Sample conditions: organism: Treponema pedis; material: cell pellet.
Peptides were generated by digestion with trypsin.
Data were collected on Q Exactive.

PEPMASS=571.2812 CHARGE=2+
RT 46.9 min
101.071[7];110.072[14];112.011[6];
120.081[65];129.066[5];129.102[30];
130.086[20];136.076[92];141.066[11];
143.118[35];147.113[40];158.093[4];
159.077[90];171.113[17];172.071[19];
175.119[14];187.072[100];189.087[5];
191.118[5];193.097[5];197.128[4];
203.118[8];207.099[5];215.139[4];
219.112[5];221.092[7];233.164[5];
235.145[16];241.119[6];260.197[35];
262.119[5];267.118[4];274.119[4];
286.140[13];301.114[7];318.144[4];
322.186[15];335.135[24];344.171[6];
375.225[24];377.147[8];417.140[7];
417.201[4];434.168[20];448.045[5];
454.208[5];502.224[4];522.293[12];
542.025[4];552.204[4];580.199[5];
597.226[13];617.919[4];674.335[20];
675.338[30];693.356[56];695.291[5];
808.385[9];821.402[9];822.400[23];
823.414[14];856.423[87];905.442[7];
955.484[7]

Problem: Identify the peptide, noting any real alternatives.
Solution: DAVYGNFDLK (99%)

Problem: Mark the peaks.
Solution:
m/z 187.072: b2
m/z 136.076: imm Y
m/z 159.077: a2
m/z 856.423: y7
m/z 120.081: imm F
m/z 693.356: y6
m/z 147.113: y1
m/z 260.197: y2
m/z 143.118: internal-AV-CO
m/z 129.102: y1-H2O
m/z 375.225: y3
m/z 335.135: internal-YGN
m/z 434.168: internal-GNFD
m/z 130.086: y1-NH3
m/z 172.071: internal-GN
m/z 171.113: internal-AV
m/z 286.140: b3
m/z 522.293: y4
m/z 377.147: internal-NFD
m/z 221.092: internal-YG
m/z 955.484: y8
m/z 193.097: internal-YG-CO
m/z 262.119: internal-NF

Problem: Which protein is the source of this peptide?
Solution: ABC transporter ATP-binding protein/permease (TPE_2805, S5ZRE3, Treponema pedis), residues 189 to 198.